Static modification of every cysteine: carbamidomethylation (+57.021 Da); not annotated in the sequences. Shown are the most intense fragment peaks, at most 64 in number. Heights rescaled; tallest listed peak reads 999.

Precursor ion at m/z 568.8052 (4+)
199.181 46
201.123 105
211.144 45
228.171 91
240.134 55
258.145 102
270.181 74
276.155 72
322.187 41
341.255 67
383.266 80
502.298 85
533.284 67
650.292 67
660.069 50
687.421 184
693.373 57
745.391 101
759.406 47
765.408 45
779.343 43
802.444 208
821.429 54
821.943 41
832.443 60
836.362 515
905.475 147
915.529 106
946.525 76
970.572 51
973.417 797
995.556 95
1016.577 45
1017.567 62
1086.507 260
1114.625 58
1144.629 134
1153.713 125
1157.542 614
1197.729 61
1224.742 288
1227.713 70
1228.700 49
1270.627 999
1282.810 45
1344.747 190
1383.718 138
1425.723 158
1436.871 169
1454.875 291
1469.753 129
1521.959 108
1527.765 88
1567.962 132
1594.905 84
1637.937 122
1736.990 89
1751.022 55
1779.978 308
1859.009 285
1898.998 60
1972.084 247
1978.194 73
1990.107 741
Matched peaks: 322.19 -> y2+ +FR; 533.28 -> y9++; 228.17 -> b2+ +KV; 341.26 -> b3+ +L; 211.14 -> b2-NH3+
Call: KVLDSTLHPDTGETVFLPFR
Assignment confidence: 0.50
Could also be: NADLSELNKVLDKAVEEEKK (prob. 0.10)
Measured neutral mass: 2271.192 Da
Further peaks fit a co-eluting peptide: VKLLKQPKFDLGSLLALHGEGSTEEK, 5+, precursor 568.32. Ions: 276.16 -> y2+; 779.34 -> y7+; 836.36 -> y8+; 973.42 -> y9+; 1086.51 -> y10+; 1157.54 -> y11+; 1197.73 -> b10+; 1270.63 -> y12+; 1383.72 -> y13+; 1454.88 -> b13+; 1527.77 -> y15+; 1567.96 -> b14+

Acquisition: The sample was obtained from Candida albicans. Digest: trypsin. Analysis was carried out on Q Exactive.